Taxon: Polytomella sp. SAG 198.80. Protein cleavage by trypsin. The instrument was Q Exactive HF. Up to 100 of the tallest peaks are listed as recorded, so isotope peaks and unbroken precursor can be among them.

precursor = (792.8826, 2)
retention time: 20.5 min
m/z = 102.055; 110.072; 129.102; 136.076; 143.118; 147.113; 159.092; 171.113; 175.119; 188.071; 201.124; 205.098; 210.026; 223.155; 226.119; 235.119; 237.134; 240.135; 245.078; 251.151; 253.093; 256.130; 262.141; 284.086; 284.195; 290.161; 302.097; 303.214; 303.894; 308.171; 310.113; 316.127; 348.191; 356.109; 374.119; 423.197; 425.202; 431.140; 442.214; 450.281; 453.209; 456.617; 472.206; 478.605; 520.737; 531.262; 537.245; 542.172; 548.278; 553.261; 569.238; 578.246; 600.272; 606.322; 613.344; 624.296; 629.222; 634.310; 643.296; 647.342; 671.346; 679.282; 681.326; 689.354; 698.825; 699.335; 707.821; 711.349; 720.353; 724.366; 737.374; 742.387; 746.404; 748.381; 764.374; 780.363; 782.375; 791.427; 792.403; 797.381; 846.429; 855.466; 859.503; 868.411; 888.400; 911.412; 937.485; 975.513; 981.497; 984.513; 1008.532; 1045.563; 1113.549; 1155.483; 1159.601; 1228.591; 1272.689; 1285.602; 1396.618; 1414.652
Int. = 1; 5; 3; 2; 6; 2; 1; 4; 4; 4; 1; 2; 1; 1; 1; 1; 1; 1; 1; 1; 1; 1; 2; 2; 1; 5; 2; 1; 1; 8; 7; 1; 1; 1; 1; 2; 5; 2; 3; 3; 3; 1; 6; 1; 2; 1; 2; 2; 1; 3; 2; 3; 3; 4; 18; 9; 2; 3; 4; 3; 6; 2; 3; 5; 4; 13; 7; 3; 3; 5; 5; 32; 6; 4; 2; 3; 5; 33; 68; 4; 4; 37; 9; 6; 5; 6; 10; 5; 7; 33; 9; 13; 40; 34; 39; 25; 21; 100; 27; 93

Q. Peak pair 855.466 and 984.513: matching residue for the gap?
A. Taking the difference yields 129.047, in agreement with glutamate (E), residue mass 129.043.

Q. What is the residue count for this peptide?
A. Residue count: 13.

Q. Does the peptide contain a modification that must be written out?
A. No.

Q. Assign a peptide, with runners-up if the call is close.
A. AVEGDEEIEYFKR (99%)

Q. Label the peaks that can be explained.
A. imm(E) = 102.055, imm(Y) = 136.076, a2 = 143.118, b2 = 171.113, y1 = 175.119, int. DE = 245.078, int. EGD-H2O = 284.086, int. EGD = 302.097, y2 = 303.214, int. DEE-H2O = 356.109, int. DEE = 374.119, int. EGDE = 431.140, y3 = 450.281, b5 = 472.206, y8-H2O^2 = 548.278, int. IEYF = 553.261, y4 = 613.344, y10-H2O^2 = 634.310, y10^2 = 643.296, y11-H2O^2 = 698.825, y11^2 = 707.821, y5-H2O = 724.366, y5 = 742.387, y6 = 855.466, y7 = 984.513, y8 = 1113.549, y9 = 1228.591, y10 = 1285.602, y11-H2O = 1396.618, y11 = 1414.652